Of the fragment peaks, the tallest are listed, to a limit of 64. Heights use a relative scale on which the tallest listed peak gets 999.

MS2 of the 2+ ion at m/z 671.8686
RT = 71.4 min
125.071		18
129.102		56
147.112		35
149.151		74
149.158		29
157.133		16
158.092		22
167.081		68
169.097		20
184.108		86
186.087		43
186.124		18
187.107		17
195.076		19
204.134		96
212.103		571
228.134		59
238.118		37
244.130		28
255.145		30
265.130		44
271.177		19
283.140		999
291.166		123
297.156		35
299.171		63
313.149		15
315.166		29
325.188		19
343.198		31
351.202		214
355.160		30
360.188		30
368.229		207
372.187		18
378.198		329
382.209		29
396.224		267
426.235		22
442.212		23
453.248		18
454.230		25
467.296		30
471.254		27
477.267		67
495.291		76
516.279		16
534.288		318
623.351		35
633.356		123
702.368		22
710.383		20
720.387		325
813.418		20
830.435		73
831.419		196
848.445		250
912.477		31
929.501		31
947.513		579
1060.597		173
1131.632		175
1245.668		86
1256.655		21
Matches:
#1 PNAIVQSVGVSSGK | 99%
Explained intensity: 88%
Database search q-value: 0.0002
From protein: Apoptosis-inducing factor 1, mitochondrial (AIFM1, O95831)
Protein positions: 365-378
Termini: one end was not made by the enzyme
Peaks accounted for:
m/z 129.10: y1-H2O
m/z 147.11: y1
m/z 158.09: internal NA-CO
m/z 184.11: a2
m/z 186.09: internal NA
m/z 186.12: y2-H2O
m/z 187.11: y2-NH3
m/z 195.08: b2-NH3
m/z 204.13: y2
m/z 212.10: b2
m/z 228.13: internal VQ
m/z 244.13: internal SVG
m/z 255.15: a3
m/z 265.13: b3-H2O
m/z 283.14: b3
m/z 291.17: y3
m/z 297.16: internal VQS-H2O
m/z 299.17: internal NAI
m/z 315.17: internal VQS
m/z 343.20: internal SVGV
m/z 360.19: y4-H2O
m/z 368.23: a4
m/z 372.19: internal QSVG
m/z 378.20: y4
m/z 396.22: b4
m/z 467.30: a5
m/z 477.27: y5
m/z 495.29: b5
m/z 516.28: y6-H2O
m/z 534.29: y6
m/z 623.35: b6
m/z 633.36: y7
m/z 710.38: b7
m/z 720.39: y8
m/z 830.44: y9-H2O
m/z 831.42: y9-NH3
m/z 848.45: y9
m/z 929.50: y10-H2O
m/z 947.51: y10
m/z 1060.60: y11
m/z 1131.63: y12
m/z 1245.67: y13

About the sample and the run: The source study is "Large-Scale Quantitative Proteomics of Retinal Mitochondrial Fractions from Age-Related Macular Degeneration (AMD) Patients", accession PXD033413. The sample comes from Homo sapiens. Proteins were cut into peptides with trypsin. Spectrometer: Orbitrap Fusion Lumos.